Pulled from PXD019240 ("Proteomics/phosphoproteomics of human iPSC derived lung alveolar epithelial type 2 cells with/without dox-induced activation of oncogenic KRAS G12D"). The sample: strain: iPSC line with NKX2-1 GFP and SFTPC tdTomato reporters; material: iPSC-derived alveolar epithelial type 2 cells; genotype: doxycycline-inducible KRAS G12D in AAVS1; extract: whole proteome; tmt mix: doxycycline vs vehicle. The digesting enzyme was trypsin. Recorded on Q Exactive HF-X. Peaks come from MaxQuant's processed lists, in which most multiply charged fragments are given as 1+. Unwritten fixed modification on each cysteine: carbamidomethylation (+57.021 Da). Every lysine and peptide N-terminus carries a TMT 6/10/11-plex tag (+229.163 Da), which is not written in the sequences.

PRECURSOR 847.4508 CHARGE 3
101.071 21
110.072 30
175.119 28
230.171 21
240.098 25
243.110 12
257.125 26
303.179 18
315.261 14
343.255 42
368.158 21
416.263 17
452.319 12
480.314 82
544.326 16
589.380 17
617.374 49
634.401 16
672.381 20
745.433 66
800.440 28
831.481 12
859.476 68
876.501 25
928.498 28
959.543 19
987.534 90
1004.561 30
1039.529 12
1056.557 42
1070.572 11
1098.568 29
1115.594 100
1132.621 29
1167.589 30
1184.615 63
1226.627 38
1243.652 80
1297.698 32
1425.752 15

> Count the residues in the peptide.
It has 18 residues.

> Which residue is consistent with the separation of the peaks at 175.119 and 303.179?
The spacing of 128.060 matches glutamine (Q), whose residue mass is 128.059.

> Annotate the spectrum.
175.119 → y1 +R
303.179 → y2 +Q
416.263 → y3 +L
544.326 → y4 +Q
672.381 → y5 +Q
800.440 → y6 +Q
928.498 → y7 +Q
1056.557 → y8 +Q
1184.615 → y9 +Q
1297.698 → y10 +I
1425.752 → y11 +Q
343.255 → b1 +L
480.314 → b2 +H
617.374 → b3 +H
745.433 → b4 +Q
859.476 → b5 +N
987.534 → b6 +Q
1115.594 → b7 +Q
1243.652 → b8 +Q
1039.529 → y8-NH3
1167.589 → y9-NH3
1098.568 → b7-NH3
1226.627 → b8-NH3
315.261 → a1
452.319 → a2
589.380 → a3
831.481 → a5
959.543 → a6
243.110 → int QN
257.125 → int QQ
101.071 → imm(Q)
110.072 → imm(H)
230.171 → tag ion

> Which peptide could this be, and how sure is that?
1. LHHQNQQQIQQQQQQLQR	99%

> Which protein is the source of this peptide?
Mediator of RNA polymerase II transcription subunit 15 (MED15, Q96RN5), residues 223 to 240.

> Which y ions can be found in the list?
y1, y2, y3, y4, y5, y6, y7, y8, y9, y10 and y11.

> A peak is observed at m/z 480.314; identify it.
The ion b2 accounts for m/z 480.314: the first 2 residues (LH), charge 1+.